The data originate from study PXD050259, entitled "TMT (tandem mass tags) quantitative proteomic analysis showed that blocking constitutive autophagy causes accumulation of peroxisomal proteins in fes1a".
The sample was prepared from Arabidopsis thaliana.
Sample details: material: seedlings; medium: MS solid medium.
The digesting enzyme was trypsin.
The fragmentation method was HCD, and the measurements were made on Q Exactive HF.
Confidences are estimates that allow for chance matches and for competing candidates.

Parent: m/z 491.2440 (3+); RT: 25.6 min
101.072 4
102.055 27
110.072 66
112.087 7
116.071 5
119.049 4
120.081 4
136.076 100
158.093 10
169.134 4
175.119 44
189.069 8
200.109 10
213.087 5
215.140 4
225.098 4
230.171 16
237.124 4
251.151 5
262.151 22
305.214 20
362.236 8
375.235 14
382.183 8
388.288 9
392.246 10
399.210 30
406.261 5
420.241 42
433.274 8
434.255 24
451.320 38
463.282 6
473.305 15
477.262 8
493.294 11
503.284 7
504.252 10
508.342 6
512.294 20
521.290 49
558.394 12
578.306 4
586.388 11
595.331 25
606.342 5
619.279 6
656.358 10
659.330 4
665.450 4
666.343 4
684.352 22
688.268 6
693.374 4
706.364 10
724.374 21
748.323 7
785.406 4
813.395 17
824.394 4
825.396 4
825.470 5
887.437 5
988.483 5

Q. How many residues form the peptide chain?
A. 9 residues long.

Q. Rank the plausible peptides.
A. [TMTpro]-DTYEM[Oxidation]LHSR
Probability correct: 99%

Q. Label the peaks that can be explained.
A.
102.055 → imm(E)
110.072 → imm(H)
112.087 → imm(R-NH3)
136.076 → imm(Y)
158.093 → y1-NH3
175.119 → y1
200.109 → y3^2
225.098 → int HS
251.151 → int LH
262.151 → y2
305.214 → tag ion
382.183 → y3-NH3
392.246 → a1
399.210 → y3
420.241 → b1
493.294 → a2
503.284 → b2-H2O
512.294 → y4
521.290 → b2
595.331 → y5-CH4SO
656.358 → a3
659.330 → y5
666.343 → b3-H2O
684.352 → b3
724.374 → y6-CH4SO
785.406 → a4
813.395 → b4
887.437 → y7-CH4SO
988.483 → y8-CH4SO

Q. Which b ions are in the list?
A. b1, b2, b3 and b4.